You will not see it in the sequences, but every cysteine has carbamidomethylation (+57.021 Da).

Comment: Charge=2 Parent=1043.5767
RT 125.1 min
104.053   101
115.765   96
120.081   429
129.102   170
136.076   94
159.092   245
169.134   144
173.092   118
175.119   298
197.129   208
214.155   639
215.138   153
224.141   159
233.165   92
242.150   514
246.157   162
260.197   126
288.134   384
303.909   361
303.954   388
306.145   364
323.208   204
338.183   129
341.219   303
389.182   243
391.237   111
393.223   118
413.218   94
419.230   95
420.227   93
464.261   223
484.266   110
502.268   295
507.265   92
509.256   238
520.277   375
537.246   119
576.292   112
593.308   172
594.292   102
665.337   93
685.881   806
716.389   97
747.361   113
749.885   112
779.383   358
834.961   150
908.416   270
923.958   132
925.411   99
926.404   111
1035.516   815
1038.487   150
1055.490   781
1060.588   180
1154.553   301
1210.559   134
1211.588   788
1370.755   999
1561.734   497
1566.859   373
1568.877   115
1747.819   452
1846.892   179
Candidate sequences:
1. ASFITPVPGGVGPMTVAMLLK	probable
Molecular formula: C96H160N22O25S2
Error: +1.1 ppm
Backbone bonds with an ion: 6 of 20
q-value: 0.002
Source protein: Bifunctional methylenetetrahydrofolate dehydrogenase/cyclohydrolase 2, mitochondrial (Mthfd2l, D3YZG8)
Order taken from the database: A1-F3, P6-V7, P8-V11, G12-L19, L20-K21
Fragment annotation:
104.053   101 "imm(M)"
115.765   96 "unknown"
120.081   429 "imm(F)"
129.102   170 "y1-H2O"
136.076   94 "unknown"
159.092   245 "unknown"
169.134   144 "unknown"
173.092   118 "unknown"
175.119   298 "unknown"
197.129   208 "unknown"
214.155   639 "unknown"
215.138   153 "unknown"
224.141   159 "unknown"
233.165   92 "unknown"
242.150   514 "unknown"
246.157   162 "unknown"
260.197   126 "y2"
288.134   384 "b3-H2O"
303.909   361 "unknown"
303.954   388 "unknown"
306.145   364 "b3"
323.208   204 "unknown"
338.183   129 "unknown"
341.219   303 "unknown"
389.182   243 "unknown"
391.237   111 "a4"
393.223   118 "unknown"
413.218   94 "unknown"
419.230   95 "b4"
420.227   93 "unknown"
464.261   223 "unknown"
484.266   110 "unknown"
502.268   295 "b5-H2O"
507.265   92 "unknown"
509.256   238 "unknown"
520.277   375 "b5"
537.246   119 "unknown"
576.292   112 "unknown"
593.308   172 "unknown"
594.292   102 "unknown"
665.337   93 "unknown"
685.881   806 "y14(2+)"
716.389   97 "unknown"
747.361   113 "unknown"
749.885   112 "unknown"
779.383   358 "unknown"
834.961   150 "unknown"
908.416   270 "unknown"
923.958   132 "unknown"
925.411   99 "unknown"
926.404   111 "unknown"
1035.516   815 "unknown"
1038.487   150 "unknown"
1055.490   781 "unknown"
1060.588   180 "y10"
1154.553   301 "unknown"
1210.559   134 "unknown"
1211.588   788 "unknown"
1370.755   999 "y14"
1561.734   497 "unknown"
1566.859   373 "unknown"
1568.877   115 "unknown"
1747.819   452 "unknown"
1846.892   179 "unknown"

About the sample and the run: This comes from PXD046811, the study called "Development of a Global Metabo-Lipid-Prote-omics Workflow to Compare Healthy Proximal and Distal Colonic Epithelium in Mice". The sample was sourced from Mus musculus. Conditions of this sample: genotype: wild type; health: healthy. Enzyme: trypsin. Spectra were acquired by HCD fragmentation; the instrument was Q Exactive HF-X.